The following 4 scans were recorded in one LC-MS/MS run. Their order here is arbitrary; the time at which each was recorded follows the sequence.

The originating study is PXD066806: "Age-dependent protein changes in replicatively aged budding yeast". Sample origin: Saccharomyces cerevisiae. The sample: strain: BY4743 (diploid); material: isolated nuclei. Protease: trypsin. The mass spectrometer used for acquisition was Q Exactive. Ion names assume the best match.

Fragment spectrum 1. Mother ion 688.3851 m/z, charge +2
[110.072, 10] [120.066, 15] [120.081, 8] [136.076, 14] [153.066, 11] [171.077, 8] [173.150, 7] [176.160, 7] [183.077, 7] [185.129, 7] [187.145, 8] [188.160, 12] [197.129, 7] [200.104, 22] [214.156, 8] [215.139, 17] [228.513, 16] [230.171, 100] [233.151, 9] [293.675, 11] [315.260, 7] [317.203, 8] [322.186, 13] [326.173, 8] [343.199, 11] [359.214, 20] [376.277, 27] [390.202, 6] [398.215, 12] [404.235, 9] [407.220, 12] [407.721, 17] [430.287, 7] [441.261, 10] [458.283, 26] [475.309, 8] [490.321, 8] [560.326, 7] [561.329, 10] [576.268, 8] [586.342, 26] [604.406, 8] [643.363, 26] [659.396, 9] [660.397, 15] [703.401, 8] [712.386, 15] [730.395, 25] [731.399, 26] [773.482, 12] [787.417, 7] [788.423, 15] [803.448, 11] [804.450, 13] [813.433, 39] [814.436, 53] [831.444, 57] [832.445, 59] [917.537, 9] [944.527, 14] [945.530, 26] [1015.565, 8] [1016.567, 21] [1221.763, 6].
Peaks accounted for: 120.066: y1+ | 233.151: y2+ | 359.214: b1+ | 458.283: b2+ | 586.342: b3+ | 643.363: b4+ | 730.395: b5+ | 831.444: b6+ | 944.527: b7+ | 1015.565: b8+ | 215.139: y2-H2O+ | 343.199: y3-H2O+ | 712.386: b5-H2O+ | 813.433: b6-H2O+ | 430.287: a2+ | 803.448: a6+ | 230.171: whole tag | 832.445: b6+ isotope
Likeliest peptide: (tmt)-EVQGSTLAQLT, very high, 99%
Recorded at 91.9 min

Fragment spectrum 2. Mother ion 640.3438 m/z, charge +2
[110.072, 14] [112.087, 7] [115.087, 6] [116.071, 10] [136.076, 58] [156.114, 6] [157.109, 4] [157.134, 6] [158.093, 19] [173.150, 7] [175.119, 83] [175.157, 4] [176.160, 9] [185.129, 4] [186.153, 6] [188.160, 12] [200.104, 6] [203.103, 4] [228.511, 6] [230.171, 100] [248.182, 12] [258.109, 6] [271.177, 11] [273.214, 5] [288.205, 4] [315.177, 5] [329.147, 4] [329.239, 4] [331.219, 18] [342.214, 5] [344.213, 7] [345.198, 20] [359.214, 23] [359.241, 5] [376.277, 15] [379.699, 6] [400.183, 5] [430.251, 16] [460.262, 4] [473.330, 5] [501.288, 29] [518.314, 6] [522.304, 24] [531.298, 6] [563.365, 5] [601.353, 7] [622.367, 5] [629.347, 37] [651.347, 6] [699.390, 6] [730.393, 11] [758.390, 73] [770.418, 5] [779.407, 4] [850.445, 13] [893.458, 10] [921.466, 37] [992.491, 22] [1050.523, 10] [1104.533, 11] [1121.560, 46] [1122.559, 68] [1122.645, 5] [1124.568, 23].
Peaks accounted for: 175.119: y1+ | 288.205: y2+ | 359.241: y3+ | 522.304: y4+ | 651.347: y5+ | 779.407: y6+ | 850.445: y7+ | 359.214: b1+ | 430.251: b2+ | 501.288: b3+ | 629.347: b4+ | 758.390: b5+ | 992.491: b7+ | 157.109: y1-H2O+ | 158.093: y1-NH3+ | 271.177: y2-NH3+ | 342.214: y3-NH3+ | 331.219: a1+ | 601.353: a4+ | 730.393: a5+ | 157.134: AL-CO internal | 185.129: AL internal | 200.104: AQ internal | 258.109: QE internal | 329.147: AQE internal | 400.183: AAQE internal | 112.087: R-NH3 immonium | 136.076: Y immonium | 230.171: whole tag
Likeliest peptide: (tmt)-EAAQEYALR, very high, 99%
Recorded at 58.7 min

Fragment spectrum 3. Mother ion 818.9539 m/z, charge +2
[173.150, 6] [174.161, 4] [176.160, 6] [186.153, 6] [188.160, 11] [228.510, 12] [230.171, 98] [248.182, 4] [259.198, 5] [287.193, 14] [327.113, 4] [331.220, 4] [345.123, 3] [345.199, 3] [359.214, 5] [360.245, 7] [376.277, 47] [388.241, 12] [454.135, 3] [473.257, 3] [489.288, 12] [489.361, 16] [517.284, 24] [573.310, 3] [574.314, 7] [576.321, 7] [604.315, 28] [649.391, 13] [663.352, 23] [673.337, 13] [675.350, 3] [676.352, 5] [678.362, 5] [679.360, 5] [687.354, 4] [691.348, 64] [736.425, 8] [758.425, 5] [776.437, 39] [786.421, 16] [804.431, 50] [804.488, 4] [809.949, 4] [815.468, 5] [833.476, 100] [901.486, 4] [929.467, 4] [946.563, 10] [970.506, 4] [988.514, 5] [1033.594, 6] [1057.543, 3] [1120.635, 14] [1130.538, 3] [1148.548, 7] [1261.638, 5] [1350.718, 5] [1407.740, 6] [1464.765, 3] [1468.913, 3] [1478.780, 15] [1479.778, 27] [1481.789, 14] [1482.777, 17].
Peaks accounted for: 376.277: y1+ | 489.361: y2+ | 649.391: y3+ | 736.425: y4+ | 833.476: y5+ | 946.563: y6+ | 1033.594: y7+ | 1120.635: y8+ | 1350.718: y10+ | 287.193: b1+ | 388.241: b2+ | 517.284: b3+ | 604.315: b4+ | 691.348: b5+ | 804.431: b6+ | 901.486: b7+ | 988.514: b8+ | 1148.548: b9+ | 1261.638: b10+ | 815.468: y5-H2O+ | 673.337: b5-H2O+ | 786.421: b6-H2O+ | 970.506: b8-H2O+ | 1130.538: b9-H2O+ | 259.198: a1+ | 360.245: a2+ | 489.288: a3+ | 576.321: a4+ | 663.352: a5+ | 776.437: a6+ | 809.949: parent-H2O++ | 327.113: PSC(cam)-H2O internal | 345.123: PSC(cam) internal | 230.171: whole tag
Likeliest peptide: (tmt)-GTESSLPSC(cam)LK(tmt), very high, 99%
Recorded at 75.2 min

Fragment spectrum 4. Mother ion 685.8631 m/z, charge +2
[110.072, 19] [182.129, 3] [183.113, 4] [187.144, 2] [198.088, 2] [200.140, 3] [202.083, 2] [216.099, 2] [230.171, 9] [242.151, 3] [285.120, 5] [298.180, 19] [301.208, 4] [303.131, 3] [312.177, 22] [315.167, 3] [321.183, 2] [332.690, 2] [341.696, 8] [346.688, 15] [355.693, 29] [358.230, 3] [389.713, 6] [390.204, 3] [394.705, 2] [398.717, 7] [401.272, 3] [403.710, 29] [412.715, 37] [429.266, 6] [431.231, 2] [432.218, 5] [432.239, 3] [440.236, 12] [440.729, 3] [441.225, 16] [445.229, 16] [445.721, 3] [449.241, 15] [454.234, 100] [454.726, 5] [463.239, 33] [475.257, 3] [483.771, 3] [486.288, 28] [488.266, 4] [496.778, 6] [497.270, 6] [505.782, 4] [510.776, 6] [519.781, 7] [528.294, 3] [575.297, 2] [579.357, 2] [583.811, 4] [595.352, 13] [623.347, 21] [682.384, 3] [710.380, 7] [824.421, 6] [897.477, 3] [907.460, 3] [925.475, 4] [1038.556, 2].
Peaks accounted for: 301.208: b1+ | 358.230: b2+ | 429.266: b3+ | 486.288: b4+ | 623.347: b5+ | 710.380: b6+ | 355.693: b6++ | 824.421: b7+ | 412.715: b7++ | 925.475: b8+ | 463.239: b8++ | 1038.556: b9+ | 519.781: b9++ | 583.811: b10++ | 315.167: y3-H2O+ | 346.688: b6-H2O++ | 403.710: b7-H2O++ | 907.460: b8-H2O+ | 454.234: b8-H2O++ | 454.726: b8-NH3++ | 510.776: b9-H2O++ | 575.297: b10-NH3++ | 401.272: a3+ | 595.352: a5+ | 682.384: a6+ | 897.477: a8+ | 198.088: NT-H2O internal | 202.083: SN internal | 216.099: NT internal | 242.151: LQ internal | 285.120: SNT-H2O internal | 303.131: SNT internal | 110.072: H immonium | 230.171: whole tag
Likeliest peptide: (tmt)-AGAGHSNTLQVS, very high, 99%
Recorded at 44.2 min